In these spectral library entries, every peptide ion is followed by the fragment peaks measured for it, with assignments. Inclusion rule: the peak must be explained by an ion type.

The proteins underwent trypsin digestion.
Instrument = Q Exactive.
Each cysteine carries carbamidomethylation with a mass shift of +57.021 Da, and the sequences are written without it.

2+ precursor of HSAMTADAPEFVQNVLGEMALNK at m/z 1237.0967
1) 225.0982   60 "b2"
2) 227.1019   8 "int(PE)"
3) 228.1333   7 "int(VQ)"
4) 244.1292   23 "y2-NH3"
5) 261.1563   34 "y2"
6) 278.1251   6 "b3-H2O"
7) 296.1356   39 "b3"
8) 374.1723   9 "int(PEF)"
9) 374.2400   14 "y3"
10) 399.1814   7 "a4"
11) 427.1767   33 "b4"
12) 445.2778   26 "y4"
13) 510.2137   24 "b5-H2O"
14) 571.2656   8 "a6"
15) 576.3189   11 "y5"
16) 581.2489   12 "b6-H2O"
17) 599.2595   14 "b6"
18) 601.2959   9 "int(PEFVQ)"
19) 696.2761   29 "b7-H2O"
20) 714.2869   94 "b7"
21) 757.3278   9 "a8"
22) 762.3837   75 "y7"
23) 767.3102   27 "b8-H2O"
24) 785.3252   92 "b8"
25) 799.8677   17 "b15²⁺"
26) 875.4655   44 "y8"
27) 1011.4174   27 "b10"
28) 1228.5815   12 "parent-NH3²⁺"
29) 1257.5571   51 "b12"
30) 1385.6084   18 "b13"
31) 1688.8547   100 "y15"
Chance of being right: 0.99

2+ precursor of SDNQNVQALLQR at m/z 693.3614
1) 101.0703   3 "imm Q"
2) 158.0923   2 "y1-NH3"
3) 175.0712   4 "a2"
4) 175.1190   16 "y1"
5) 202.0825   1 "int(DN-CO)"
6) 203.0666   7 "b2"
7) 230.0775   1 "int(DN)"
8) 242.1501   2 "int(LQ)"
9) 243.1091   10 "int(NQ)"
10) 286.1509   5 "y2-NH3"
11) 299.0986   5 "b3-H2O"
12) 300.0829   2 "b3-NH3"
13) 303.1774   15 "y2"
14) 313.1877   3 "int(QAL)"
15) 317.1094   6 "b3"
16) 342.1772   2 "int(QNV)"
17) 357.1522   2 "int(NQN)"
18) 399.2357   3 "y3-NH3"
19) 416.2617   28 "y3"
20) 427.1577   2 "b4-H2O"
21) 428.1402   3 "b4-NH3"
22) 445.1684   7 "b4"
23) 456.2212   2 "int(NQNV)"
24) 512.3217   1 "y4-NH3"
25) 529.3462   24 "y4"
26) 542.1843   9 "b5-NH3"
27) 559.2085   6 "b5"
28) 600.3832   46 "y5"
29) 641.2532   5 "b6-NH3"
30) 658.2795   5 "b6"
31) 711.4164   17 "y6-NH3"
32) 728.4412   100 "y6"
33) 810.4808   1 "y7-NH3"
34) 827.5096   57 "y7"
35) 840.3506   1 "b8-NH3"
36) 924.5264   8 "y8-NH3"
37) 941.5533   67 "y8"
38) 1052.5870   11 "y9-NH3"
39) 1069.6112   14 "y9"
Chance of being right: 0.99

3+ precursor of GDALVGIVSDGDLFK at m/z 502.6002
1) 120.0812   62 "imm F"
2) 129.1024   31 "y1-H2O"
3) 130.0864   12 "y1-NH3"
4) 145.0610   22 "a2"
5) 147.1127   39 "y1"
6) 173.0556   39 "b2"
7) 244.0934   44 "b3"
8) 270.1799   9 "int(LVG)"
9) 294.1808   46 "y2"
10) 357.1776   6 "b4"
11) 375.1147   11 "int(SDGD)"
12) 407.2656   16 "y3"
13) 579.3158   53 "y5"
14) 694.3414   15 "y6"
15) 781.3744   100 "y7"
16) 880.4405   27 "y8"
Chance of being right: 0.99

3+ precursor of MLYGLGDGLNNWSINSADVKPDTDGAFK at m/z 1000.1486
1) 217.1369   36 "a2"
2) 221.0923   5 "int(YG)"
3) 228.1347   3 "int(LN)"
4) 229.0932   4 "int(NN)"
5) 245.1322   18 "b2"
6) 274.1039   3 "int(SAD)"
7) 277.1542   4 "y2-NH3"
8) 294.1814   8 "y2"
9) 297.1562   2 "int(SIN-H2O)"
10) 301.1301   2 "int(NW)"
11) 315.1683   3 "int(SIN)"
12) 334.1761   14 "int(LYG)"
13) 343.1625   3 "int(GLGD)"
14) 388.1440   3 "int(NSAD)"
15) 408.1966   3 "b3"
16) 415.1736   3 "int(NNW)"
17) 422.2399   19 "y4"
18) 429.1629   3 "int(PDTD)"
19) 465.2166   8 "b4"
20) 502.2079   1 "int(NNWS)"
21) 537.2670   3 "y5"
22) 557.2203   5 "int(PDTDGA)"
23) 638.3153   17 "y6"
24) 732.8546   2 "y14²⁺"
25) 750.3481   2 "b7"
26) 753.3411   3 "y7"
27) 832.3830   7 "y8-H2O"
28) 850.3950   100 "y8"
29) 960.4780   3 "y9-H2O"
30) 978.4897   27 "y9"
31) 1077.5574   29 "y10"
32) 1192.5859   14 "y11"
33) 1202.5596   5 "y23-NH3²⁺"
34) 1263.6306   6 "y12"
35) 1350.6498   13 "y13"
36) 1447.6785   9 "y14-NH3"
37) 1464.6952   30 "y14"
38) 1577.7761   11 "y15"
39) 1646.7902   2 "y16-H2O"
40) 1664.8105   35 "y16"
41) 1850.8805   16 "y17"
42) 2078.9717   11 "y19"
43) 2421.1326   12 "y23"
Chance of being right: 0.99

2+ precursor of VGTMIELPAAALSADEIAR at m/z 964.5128
1) 175.1191   1 "y1"
2) 217.1373   1 "int(MI-CO)"
3) 240.1349   2 "b3-H2O"
4) 243.1346   2 "int(IE)"
5) 245.1319   1 "int(MI)"
6) 258.1451   3 "b3"
7) 272.1070   2 "int(GTM-H2O)"
8) 290.1164   1 "int(GTM)"
9) 359.2396   1 "y3"
10) 361.1918   1 "a4"
11) 371.1752   1 "b4-H2O"
12) 374.1747   1 "int(MIE)"
13) 389.1865   1 "b4"
14) 403.2013   2 "int(GTMI)"
15) 474.2761   1 "a5"
16) 488.2840   6 "y4"
17) 502.2713   1 "b5"
18) 603.3167   2 "y5"
19) 613.3051   4 "b6-H2O"
20) 631.3132   2 "b6"
21) 674.3502   1 "y6"
22) 761.3798   4 "y7"
23) 874.4653   3 "y8"
24) 945.5021   5 "y9"
25) 1016.5375   4 "y10"
26) 1087.5735   4 "y11"
27) 1166.6230   2 "y12-H2O"
28) 1167.6167   2 "y12-H2O 13C"
29) 1184.6279   100 "y12"
30) 1297.7124   16 "y13"
31) 1408.7434   3 "y14-H2O"
32) 1426.7550   20 "y14"
33) 1539.8429   6 "y15"
Chance of being right: 0.99